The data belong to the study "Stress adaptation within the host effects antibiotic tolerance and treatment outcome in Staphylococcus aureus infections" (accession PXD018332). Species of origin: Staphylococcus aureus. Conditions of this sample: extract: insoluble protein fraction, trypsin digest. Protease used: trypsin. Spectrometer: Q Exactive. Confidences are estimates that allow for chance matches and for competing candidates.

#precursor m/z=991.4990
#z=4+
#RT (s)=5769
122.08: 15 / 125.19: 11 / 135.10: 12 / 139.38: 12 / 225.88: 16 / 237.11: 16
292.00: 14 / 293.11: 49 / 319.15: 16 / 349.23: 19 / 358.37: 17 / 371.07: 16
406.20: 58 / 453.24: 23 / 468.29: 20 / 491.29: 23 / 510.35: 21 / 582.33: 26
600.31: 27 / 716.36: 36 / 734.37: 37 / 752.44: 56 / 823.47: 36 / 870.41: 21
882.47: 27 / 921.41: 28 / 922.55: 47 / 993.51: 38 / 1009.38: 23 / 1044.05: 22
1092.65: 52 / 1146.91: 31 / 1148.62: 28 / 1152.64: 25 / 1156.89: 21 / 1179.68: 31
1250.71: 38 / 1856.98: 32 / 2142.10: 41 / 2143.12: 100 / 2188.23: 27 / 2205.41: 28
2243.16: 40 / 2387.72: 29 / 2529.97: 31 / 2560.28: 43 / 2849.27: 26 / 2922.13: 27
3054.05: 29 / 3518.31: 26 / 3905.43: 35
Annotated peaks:
mz,ion
293.11,b2
406.20,b3
453.24,QPNI internal
468.29,y4
582.33,y5
600.31,PNIQF internal
716.36,b6-H2O
734.37,b6
752.44,y7
823.47,y8
922.55,y9
993.51,y20²⁺
1092.65,y11
1179.68,y12
1250.71,y13
1856.98,y19
2142.10,y22
2143.12,y22 iso1
2243.16,y23
Proposed peptide: YELISQPNIQFAGQMTGVEGYVESAASGLVAGINLAHK (90%)
Modified residues: none
Chemical formula: C176H276N46O56S
Theoretical neutral mass: 3961.9884 Da
Mass error: -5.4 ppm
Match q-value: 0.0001
Taxon: Staphylococcus aureus
Observed mass: 3961.967 Da